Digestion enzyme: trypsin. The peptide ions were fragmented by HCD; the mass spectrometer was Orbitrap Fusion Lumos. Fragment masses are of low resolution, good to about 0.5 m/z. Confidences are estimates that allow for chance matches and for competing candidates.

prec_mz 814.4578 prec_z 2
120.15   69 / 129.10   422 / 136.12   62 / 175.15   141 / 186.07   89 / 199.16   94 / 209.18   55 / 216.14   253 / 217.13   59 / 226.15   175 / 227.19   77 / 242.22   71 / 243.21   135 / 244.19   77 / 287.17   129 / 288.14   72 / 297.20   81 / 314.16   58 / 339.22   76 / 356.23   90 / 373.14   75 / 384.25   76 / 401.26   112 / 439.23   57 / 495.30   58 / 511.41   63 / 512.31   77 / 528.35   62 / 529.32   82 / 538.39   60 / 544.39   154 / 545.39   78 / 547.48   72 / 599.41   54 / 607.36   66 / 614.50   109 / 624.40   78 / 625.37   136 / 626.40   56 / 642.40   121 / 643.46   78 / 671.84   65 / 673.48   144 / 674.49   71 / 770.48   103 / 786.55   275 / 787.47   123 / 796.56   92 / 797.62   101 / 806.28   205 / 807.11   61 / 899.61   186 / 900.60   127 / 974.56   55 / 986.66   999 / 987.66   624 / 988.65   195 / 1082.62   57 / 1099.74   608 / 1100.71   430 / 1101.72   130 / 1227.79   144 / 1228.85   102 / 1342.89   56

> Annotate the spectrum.
175.15: y1 +R
544.39: y4 +QQI
673.48: y5 +E
786.55: y6 +L
899.61: y7 +I
986.66: y8 +S
1099.74: y9 +I
1227.79: y10 +K
216.14: b2 +TN
287.17: b3 +A
401.26: b4 +N
529.32: b5 +K
642.40: b6 +I
1082.62: y9-NH3
199.16: b2-NH3
384.25: b4-NH3
511.41: b5-H2O
512.31: b5-NH3
624.40: b6-H2O
625.37: b6-NH3
614.50: y10++ or a6
806.28: prec-NH3++
626.40: b6-NH3 isotope
674.49: y5 isotope
787.47: y6 isotope
900.60: y7 isotope
987.66: y8 isotope
1100.71: y9 isotope
1228.85: y10 isotope

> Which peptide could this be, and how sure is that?
1. TNANKISILEQQIR | 99%

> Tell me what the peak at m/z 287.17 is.
The m/z 287.17 peak is b3, meaning the first 3 residues (TNA), charge 1+.

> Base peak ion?
m/z 986.66, ion y8, the last 8 residues (SILEQQIR), charge 1+.